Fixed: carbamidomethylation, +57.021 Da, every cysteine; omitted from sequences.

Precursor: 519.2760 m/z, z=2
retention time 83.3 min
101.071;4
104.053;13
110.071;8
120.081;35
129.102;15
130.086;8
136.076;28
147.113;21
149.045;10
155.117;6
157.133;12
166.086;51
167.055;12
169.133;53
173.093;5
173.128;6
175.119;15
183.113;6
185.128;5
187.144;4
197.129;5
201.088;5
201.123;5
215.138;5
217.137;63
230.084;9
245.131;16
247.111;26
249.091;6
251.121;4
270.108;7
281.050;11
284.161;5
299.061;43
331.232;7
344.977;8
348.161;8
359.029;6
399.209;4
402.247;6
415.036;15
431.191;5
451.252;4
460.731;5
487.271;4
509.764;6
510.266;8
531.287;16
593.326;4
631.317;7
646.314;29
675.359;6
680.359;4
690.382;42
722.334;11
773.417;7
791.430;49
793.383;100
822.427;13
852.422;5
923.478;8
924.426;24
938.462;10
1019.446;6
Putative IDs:
1. VM(ox)TPFDALK 90%
Modifications: oxidation on M2
Mass error: +10.7 ppm
Share of listed intensity explained: 29%
Bond coverage: 6 of 8
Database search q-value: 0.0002
Neutral mass: 1036.537 Da
Fragment annotation: y1 = 147.113; y3 = 331.232; y5 = 593.326; y6 = 690.382; y7 = 791.430; y8 = 938.462; b2 = 247.111; b3 = 348.161; y1-H2O = 129.102; y1-NH3 = 130.086; y7-H2O = 773.417; y8-H2O++ = 460.731; b2-CH4SO = 183.113; b3-CH4SO = 284.161; p-CH4SO++ = 487.271; p-H2O++ = 510.266; internal PFDA = 431.191; imm. M = 104.053; imm. F = 120.081

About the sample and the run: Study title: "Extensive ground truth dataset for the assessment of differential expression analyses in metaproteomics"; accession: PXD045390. Peptides were produced with trypsin as the protease. Mass spectrometer Orbitrap Exploris 480, fragmentation HCD.